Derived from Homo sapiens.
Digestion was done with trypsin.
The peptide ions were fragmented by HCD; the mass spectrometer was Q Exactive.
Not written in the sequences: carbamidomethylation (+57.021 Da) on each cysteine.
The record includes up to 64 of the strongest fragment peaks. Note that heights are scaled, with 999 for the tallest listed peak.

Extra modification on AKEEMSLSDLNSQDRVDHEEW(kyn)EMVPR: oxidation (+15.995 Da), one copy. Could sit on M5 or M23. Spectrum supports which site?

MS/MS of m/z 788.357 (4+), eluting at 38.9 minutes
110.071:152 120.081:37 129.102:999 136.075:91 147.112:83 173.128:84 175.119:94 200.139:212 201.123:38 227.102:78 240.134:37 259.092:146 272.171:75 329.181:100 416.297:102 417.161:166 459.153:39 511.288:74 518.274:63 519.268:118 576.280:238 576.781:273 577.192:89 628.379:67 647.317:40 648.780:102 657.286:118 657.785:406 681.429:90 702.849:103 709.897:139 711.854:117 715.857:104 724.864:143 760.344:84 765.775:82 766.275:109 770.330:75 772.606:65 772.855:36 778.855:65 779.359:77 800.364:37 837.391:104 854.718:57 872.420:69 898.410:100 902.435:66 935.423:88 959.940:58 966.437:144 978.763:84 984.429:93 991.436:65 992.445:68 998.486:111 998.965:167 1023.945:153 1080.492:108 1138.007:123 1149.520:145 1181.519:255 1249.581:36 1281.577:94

y7 at 966.437, y16(2+) at 1023.945 and y19(2+) at 1181.519 will fit M23 but will not fit M5. The modification is on M23: AKEEMSLSDLNSQDRVDHEEW(kyn)EM(ox)VPR.

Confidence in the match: 90%
Assigned peaks:
175.119 y1
272.171 y2
518.274 y4
647.317 y5
837.391 y6
966.437 y7
1023.945 y16(2+)
1080.492 y17(2+)
1138.007 y18(2+)
1181.519 y19(2+)
1281.577 y21(2+)
854.718 y21(3+)
898.410 y22(3+)
984.429 y24(3+)
200.139 b2
329.181 b3
991.436 b9
902.435 b16(2+)
959.940 b17(2+)
1149.520 y19-CH4SO(2+)
1249.581 y21-CH4SO(2+)
110.071 imm(H)
992.445 b9+i